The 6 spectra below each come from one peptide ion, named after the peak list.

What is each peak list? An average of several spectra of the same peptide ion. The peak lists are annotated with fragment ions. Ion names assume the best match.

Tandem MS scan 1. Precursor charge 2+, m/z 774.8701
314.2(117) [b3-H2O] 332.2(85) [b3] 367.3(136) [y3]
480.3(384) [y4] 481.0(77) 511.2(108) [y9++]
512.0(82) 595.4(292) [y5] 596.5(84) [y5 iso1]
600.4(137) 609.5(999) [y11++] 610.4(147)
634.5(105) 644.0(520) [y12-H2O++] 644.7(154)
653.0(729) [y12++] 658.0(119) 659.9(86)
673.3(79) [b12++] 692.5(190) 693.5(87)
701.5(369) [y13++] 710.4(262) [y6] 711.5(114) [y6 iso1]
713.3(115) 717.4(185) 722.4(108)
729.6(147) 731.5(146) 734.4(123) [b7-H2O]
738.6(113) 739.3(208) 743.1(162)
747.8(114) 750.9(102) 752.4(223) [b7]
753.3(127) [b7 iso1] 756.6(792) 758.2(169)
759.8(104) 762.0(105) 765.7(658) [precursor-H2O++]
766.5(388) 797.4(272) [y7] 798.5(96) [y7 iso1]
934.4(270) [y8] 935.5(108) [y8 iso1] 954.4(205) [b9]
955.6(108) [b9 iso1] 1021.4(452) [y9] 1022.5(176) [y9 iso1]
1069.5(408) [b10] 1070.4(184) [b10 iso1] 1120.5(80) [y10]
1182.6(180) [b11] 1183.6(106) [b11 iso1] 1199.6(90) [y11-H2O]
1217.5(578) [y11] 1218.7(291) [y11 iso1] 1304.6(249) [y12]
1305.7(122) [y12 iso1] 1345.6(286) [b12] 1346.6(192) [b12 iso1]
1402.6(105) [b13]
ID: FPSPVSHSDDLYGK 99%
Organism: Schizosaccharomyces pombe

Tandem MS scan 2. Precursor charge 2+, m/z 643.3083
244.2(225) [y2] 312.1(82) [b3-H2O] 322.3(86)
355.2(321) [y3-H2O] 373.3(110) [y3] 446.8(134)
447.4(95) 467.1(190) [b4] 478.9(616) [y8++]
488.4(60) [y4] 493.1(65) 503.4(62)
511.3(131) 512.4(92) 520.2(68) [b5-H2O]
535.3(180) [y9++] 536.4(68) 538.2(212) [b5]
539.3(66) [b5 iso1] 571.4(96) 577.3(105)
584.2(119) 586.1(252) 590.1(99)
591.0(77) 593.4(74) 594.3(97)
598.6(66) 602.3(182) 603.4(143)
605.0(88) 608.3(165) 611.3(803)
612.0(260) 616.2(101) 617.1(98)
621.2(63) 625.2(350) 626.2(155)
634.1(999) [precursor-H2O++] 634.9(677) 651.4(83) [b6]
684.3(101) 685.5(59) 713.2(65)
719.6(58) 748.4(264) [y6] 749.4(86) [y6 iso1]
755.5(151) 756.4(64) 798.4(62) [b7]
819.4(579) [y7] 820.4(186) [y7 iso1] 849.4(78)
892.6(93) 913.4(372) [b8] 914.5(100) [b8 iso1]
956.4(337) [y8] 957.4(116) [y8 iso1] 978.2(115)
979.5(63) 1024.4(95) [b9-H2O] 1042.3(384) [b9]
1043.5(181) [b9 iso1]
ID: DTIHALM(ox)DEPK 99%
Organism: Schizosaccharomyces pombe

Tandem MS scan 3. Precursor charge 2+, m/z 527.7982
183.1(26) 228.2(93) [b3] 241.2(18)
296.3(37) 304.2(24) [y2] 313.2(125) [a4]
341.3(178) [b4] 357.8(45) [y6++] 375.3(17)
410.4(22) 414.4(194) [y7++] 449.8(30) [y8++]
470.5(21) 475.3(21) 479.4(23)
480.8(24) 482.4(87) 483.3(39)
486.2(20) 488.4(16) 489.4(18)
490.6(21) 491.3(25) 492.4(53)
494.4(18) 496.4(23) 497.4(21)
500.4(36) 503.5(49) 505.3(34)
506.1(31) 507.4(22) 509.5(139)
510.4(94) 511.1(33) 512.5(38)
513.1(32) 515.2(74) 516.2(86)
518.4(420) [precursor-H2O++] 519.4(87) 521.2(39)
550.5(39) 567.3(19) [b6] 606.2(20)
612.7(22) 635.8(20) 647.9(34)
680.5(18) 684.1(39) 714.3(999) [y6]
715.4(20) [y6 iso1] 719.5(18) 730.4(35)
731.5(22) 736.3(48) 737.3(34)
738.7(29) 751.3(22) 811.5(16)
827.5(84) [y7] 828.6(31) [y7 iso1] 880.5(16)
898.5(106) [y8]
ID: GVALPEIAER 99%
Organism: Schizosaccharomyces pombe

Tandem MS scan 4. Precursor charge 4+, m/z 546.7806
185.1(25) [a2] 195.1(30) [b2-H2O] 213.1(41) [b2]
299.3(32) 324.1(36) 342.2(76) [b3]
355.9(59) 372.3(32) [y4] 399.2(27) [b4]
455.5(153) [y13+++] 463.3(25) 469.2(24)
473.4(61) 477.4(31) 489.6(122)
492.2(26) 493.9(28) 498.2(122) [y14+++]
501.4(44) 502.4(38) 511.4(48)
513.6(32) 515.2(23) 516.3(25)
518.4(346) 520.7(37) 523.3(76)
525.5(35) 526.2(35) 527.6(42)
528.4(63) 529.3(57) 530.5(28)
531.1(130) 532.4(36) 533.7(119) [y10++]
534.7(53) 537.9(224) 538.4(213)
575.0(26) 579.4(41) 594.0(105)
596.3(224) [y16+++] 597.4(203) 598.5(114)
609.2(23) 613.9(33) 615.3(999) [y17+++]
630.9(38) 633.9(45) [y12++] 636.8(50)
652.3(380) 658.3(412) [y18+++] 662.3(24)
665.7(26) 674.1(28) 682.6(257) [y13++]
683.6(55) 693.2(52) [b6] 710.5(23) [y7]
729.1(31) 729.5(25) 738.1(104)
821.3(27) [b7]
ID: DPEGFM(ox)KPAELNEIPKPAGK 99%
Organism: Schizosaccharomyces pombe

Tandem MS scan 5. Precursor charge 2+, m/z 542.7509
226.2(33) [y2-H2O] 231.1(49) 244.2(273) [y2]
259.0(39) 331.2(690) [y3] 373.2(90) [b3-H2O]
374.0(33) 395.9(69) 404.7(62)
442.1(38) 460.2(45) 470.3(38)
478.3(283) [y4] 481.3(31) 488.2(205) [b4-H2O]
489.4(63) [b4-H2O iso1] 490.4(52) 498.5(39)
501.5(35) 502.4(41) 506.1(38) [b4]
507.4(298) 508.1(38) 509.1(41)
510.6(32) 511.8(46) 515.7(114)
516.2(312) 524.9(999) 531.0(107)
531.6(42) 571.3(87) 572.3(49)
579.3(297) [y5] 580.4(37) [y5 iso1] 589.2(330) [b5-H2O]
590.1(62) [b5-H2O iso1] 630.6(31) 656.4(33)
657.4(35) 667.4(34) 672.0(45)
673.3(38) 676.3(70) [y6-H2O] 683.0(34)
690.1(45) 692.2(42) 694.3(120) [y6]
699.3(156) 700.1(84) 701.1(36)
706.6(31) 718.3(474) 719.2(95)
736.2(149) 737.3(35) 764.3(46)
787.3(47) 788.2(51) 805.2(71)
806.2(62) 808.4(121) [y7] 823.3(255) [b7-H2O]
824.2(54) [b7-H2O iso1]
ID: EFNDTFSPK 99%
Organism: Schizosaccharomyces pombe

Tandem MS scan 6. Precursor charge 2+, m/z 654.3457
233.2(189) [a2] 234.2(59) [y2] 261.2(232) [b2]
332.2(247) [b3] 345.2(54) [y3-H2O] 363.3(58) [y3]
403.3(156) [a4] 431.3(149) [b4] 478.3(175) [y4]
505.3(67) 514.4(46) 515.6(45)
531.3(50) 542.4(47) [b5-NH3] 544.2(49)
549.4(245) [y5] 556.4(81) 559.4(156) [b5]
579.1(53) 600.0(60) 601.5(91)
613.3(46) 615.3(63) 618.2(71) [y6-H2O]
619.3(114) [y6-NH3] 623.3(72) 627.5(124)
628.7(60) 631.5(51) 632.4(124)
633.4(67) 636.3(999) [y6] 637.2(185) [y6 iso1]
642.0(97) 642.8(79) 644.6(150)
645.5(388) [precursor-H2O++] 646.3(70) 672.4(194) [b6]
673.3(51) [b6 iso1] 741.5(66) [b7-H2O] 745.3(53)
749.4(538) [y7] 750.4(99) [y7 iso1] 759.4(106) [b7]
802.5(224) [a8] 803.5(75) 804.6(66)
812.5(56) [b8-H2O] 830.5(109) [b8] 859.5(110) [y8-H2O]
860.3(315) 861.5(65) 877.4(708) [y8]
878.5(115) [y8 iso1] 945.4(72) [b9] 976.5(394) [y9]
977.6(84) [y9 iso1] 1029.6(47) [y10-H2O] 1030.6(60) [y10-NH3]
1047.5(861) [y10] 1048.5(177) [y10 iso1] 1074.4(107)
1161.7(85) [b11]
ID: FLAVQLSADESK 99%
Organism: Schizosaccharomyces pombe

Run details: Species sampled: Schizosaccharomyces pombe. For these spectra the fragmentation method was CID. MS2 resolution: low (0.5 m/z tolerance).